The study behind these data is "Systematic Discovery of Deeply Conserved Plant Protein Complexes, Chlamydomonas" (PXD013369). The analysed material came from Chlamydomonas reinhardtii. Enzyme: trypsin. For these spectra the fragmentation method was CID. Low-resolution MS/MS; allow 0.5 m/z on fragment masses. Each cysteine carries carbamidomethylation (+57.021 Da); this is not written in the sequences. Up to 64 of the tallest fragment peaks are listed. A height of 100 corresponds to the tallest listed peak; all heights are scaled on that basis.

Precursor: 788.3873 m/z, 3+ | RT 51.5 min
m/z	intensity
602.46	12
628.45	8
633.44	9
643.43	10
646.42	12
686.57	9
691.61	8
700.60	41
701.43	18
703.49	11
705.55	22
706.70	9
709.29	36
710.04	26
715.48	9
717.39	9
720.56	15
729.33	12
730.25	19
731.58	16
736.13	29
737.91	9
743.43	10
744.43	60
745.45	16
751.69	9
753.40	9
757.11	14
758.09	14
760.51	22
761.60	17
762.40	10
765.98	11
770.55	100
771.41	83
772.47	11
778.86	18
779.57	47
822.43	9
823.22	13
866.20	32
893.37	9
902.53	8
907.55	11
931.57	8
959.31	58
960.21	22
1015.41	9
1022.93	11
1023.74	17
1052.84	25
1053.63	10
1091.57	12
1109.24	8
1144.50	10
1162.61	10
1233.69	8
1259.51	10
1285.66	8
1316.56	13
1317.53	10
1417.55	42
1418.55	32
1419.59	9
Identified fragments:
  633.44 b5
  700.60 y12-H2O 2+
  703.49 y5
  709.29 y12 2+
  866.20 y15 2+
  931.57 y7
  959.31 y16 2+
  1022.93 y17 2+
  1052.84 b18 2+
  1091.57 y8
  1109.24 b19 2+
  1162.61 y9
  1233.69 y10
  1417.55 y12
  1418.55 y12 M+1
Candidate peptides:
1. SACKWSPELAAACEVWKEIK: 99%
Modified residues: only the fixed ones
Calculated mass: 2362.1450 Da
Precursor error: -2.1 ppm
Explained intensity: 28%
Backbone bonds with an ion: 11 of 19
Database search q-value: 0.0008
Species: Chlamydomonas reinhardtii
Order not fixed by the main ion series: S1-C3, S6-E8, L9-A10, E14-V15, W16-E18